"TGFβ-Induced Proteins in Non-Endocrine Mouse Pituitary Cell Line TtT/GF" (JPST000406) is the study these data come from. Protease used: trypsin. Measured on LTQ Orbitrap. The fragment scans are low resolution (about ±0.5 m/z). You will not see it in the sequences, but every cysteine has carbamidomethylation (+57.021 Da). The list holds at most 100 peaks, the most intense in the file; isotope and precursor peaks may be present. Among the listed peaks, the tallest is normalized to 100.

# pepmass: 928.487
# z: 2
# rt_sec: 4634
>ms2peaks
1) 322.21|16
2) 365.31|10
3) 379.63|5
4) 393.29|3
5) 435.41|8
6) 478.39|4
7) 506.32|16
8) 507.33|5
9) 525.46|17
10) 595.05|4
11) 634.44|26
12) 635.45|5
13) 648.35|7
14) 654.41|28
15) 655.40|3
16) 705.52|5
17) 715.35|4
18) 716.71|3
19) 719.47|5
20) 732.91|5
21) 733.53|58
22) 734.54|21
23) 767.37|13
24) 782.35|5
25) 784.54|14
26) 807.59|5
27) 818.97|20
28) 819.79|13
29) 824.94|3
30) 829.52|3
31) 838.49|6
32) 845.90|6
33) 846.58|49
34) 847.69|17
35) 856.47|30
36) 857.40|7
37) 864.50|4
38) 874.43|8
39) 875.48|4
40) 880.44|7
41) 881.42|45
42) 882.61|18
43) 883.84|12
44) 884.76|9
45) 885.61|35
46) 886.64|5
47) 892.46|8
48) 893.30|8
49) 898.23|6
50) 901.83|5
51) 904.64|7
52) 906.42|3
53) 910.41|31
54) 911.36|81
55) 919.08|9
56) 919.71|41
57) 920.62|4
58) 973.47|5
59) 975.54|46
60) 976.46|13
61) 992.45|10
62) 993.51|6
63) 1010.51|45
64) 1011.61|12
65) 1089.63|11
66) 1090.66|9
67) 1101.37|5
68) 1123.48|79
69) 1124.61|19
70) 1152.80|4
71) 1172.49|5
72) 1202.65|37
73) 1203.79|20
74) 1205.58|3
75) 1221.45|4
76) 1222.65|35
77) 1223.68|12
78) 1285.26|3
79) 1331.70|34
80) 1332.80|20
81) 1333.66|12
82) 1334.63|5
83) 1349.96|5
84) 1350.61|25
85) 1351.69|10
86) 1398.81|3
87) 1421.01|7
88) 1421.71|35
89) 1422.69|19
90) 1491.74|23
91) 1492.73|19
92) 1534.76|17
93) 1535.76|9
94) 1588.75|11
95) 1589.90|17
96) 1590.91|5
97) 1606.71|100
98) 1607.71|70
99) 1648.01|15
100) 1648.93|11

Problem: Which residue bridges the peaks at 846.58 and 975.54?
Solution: The match is glutamate (E): gap 128.96, residue mass 129.04.

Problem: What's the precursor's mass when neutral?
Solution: Mass (neutral) 1854.959 Da, computed as (m/z − 1.00728) × 2.

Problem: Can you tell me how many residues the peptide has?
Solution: 16 amino acid residues.

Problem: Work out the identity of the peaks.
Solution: 1606.71 b14, 1123.48 y9, 1607.71 b14 isotope, 733.53 b7, 846.58 b8, 975.54 b9, 881.42 y7, 1010.51 y8, 919.71 p-H2O++, 1202.65 b11, 1421.71 y12, 1222.65 y10, 1331.70 b12, 654.41 y5, 634.44 b6, 1350.61 y11, 1491.74 b13, 734.54 b7 isotope, 1332.80 b12 isotope, 1203.79 b11 isotope, 1422.69 y12 isotope, 1492.73 b13 isotope, 1124.61 y9 isotope, 882.61 y7 isotope, 1534.76 y13, 847.69 b8 isotope, 322.21 b3, 506.32 b5, 1648.01 y14, 767.37 y6, 976.46 b9 isotope, 1011.61 y8 isotope, 1223.68 y10 isotope, 1089.63 b10, 1648.93 y14 isotope, 1588.75 b14-H2O, 992.45 y8-H2O, 1351.69 y11 isotope, 365.31 y3, 1090.66 b10 isotope, 1535.76 y13 isotope, 435.41 b4, 705.52 a7, 635.45 b6 isotope, 715.35 b7-H2O, 478.39 a5, 655.40 y5 isotope, 829.52 b8-NH3, 1205.58 y10-NH3

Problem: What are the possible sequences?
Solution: AHLLAQVIENLECDPK(+6) - very high, 99%

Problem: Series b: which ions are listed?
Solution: b3, b4, b5, b6, b7, b8, b9, b10, b11, b12, b13 and b14.

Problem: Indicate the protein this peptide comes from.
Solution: m7GpppX diphosphatase (Dcps, Q9DAR7), residues 294 to 309.

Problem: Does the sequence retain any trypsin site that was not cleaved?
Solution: Count: 0.